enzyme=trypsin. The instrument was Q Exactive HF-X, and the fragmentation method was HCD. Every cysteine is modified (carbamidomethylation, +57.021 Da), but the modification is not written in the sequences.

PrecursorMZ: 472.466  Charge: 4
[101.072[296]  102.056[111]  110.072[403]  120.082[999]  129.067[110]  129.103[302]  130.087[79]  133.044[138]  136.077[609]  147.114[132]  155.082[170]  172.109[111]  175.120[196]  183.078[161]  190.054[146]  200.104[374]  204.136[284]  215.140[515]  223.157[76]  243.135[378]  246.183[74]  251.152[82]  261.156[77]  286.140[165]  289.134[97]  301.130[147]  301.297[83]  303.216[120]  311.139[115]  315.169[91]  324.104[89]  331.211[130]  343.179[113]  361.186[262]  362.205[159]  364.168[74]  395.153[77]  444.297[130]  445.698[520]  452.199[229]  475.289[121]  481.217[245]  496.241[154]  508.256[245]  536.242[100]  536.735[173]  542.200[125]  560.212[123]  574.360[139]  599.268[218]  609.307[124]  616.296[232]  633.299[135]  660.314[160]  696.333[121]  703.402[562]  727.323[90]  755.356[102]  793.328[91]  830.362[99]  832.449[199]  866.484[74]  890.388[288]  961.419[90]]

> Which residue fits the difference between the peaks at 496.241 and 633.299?
Between the peaks lies a gap of 137.058, matching histidine (H), for which the residue mass is 137.059.

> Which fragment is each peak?
ion	m/z
y1	147.114
y2	204.136
y4	496.241
y5	633.299
y6	793.328
y7	890.388
y7(2+)	445.698
y8	961.419
y8(2+)	481.217
b2	289.134
b3	452.199
b4	599.268
b5	727.323
b5(2+)	364.168
y1-H2O	129.103
y1-NH3	130.087
y3-H2O	315.169
y9-H2O(2+)	536.242
y9-NH3(2+)	536.735
int(QA-CO)	172.109
int(QA)	200.104
int(HY)	301.130
int(YF)	311.139
int(CY)	324.104
int(PCH)	395.153
immonium Q	101.072
immonium E	102.056
immonium H	110.072
immonium F	120.082
immonium C(cam)	133.044
immonium Y	136.077

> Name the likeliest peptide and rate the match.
{"KCYFQAQAPCHYEGK": 0.99}

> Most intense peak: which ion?
m/z 120.082: immonium F, the immonium ion of phenylalanine.

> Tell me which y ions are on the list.
y1, y2, y4, y5, y6, y7 and y8.

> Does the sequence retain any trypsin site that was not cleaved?
1 missed: after K1.